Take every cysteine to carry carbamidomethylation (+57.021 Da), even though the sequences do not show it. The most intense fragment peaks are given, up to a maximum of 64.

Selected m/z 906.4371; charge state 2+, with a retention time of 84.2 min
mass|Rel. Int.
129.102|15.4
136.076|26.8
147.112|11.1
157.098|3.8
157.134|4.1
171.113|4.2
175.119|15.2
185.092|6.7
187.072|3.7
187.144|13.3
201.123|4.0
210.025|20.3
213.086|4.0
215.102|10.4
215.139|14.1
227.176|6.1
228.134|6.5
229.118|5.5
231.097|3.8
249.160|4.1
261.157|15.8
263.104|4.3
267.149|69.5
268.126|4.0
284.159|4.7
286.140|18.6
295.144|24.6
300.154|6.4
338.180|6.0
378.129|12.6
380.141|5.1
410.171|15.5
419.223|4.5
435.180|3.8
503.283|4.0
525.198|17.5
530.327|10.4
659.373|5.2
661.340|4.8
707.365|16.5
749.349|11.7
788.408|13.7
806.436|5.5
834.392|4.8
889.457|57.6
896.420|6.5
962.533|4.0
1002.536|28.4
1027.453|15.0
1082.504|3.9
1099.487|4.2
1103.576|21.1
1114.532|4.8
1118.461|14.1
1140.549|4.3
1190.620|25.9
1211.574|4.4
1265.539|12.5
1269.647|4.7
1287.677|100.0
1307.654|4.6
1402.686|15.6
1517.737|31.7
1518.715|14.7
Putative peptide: FFDDPSTITEEEILR
Confidence: very high
Calculated monoisotopic mass: 1810.8625 Da
Precursor error: -1.6 ppm
Intensity explained: 64%
Bond coverage: 11 of 14
Measured neutral mass: 1810.860 Da
Order not shown by the fragments: E12-L14
Labelled peaks: 157.098 -> int PS-CO | 175.119 -> y(1) | 185.092 -> int PS | 187.144 -> int TI-CO | 213.086 -> int DP | 215.139 -> int TI | 227.176 -> int IL | 231.097 -> int TE | 263.104 -> int FD | 267.149 -> a(2) | 268.126 -> int PST-H2O | 286.140 -> int PST | 295.144 -> b(2) | 378.129 -> int FDD | 410.171 -> b(3) | 525.198 -> b(4) | 530.327 -> y(4) | 659.373 -> y(5) | 788.408 -> y(6) | 889.457 -> y(7) | 1002.536 -> y(8) | 1103.576 -> y(9) | 1190.620 -> y(10) | 1269.647 -> y(11)-H2O | 1287.677 -> y(11) | 1402.686 -> y(12) | 1517.737 -> y(13)

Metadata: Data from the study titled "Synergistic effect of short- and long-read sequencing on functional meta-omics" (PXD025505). Sample conditions: organism: human gut metagenome; material: feces; clinical group: healthy; extract: protein fraction from sequential DNA/RNA/protein extraction, in-gel tryptic digest. Protein cleavage by trypsin. The instrument in this experiment was Q Exactive HF.